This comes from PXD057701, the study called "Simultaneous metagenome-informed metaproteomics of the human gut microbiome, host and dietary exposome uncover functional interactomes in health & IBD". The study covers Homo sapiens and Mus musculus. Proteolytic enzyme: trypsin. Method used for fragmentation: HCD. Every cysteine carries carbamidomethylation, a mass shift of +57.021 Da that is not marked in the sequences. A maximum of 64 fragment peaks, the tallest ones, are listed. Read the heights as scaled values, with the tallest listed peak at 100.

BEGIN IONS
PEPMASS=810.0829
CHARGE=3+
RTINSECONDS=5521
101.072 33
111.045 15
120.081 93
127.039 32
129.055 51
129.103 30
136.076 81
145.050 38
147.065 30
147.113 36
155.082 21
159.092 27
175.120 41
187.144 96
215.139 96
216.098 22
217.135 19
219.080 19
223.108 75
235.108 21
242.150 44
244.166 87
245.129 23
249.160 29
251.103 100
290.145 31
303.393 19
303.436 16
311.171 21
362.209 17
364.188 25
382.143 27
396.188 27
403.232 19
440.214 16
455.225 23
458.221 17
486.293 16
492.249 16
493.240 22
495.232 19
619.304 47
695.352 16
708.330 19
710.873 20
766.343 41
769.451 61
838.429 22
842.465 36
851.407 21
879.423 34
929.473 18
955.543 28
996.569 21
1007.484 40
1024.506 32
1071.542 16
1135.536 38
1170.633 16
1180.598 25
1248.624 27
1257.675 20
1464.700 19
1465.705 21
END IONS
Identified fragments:
m/z 147.113: y1 +K
m/z 838.429: y7
m/z 1024.506: y8 +W
m/z 1180.598: y10 +GV
m/z 219.080: b2 +M[Oxidation]A
m/z 382.143: b3 +Y
m/z 1248.624: b12
m/z 129.103: y1-H2O
m/z 1007.484: y8-NH3
m/z 155.082: b2-CH4SO
m/z 101.072: imm Q
m/z 136.076: imm Y
m/z 159.092: imm W
Proposed peptides:
* M[Oxidation]AYLSIPGTAQVGVWTYNLEAK [90%]
Chemical formula: C111H170N26O33S
Calculated monoisotopic mass: 2427.2144 Da
Mass error: +5.1 ppm
Share of listed intensity explained: 20%
Protein match: Calcium-activated chloride channel regulator 4A (Clca4a, Q6Q473)
Location: 552-573
Taxon: Mus musculus
Order not fixed by the main ion series: M1-A2, L4-V12, G13-V14, T16-A21
Looks chimeric with: TLFSSQIEELNLPK (2+), giving b2 215.139, y2 244.166, b3 362.209, y7 842.465, y8 955.543, y10 1170.633, y11 1257.675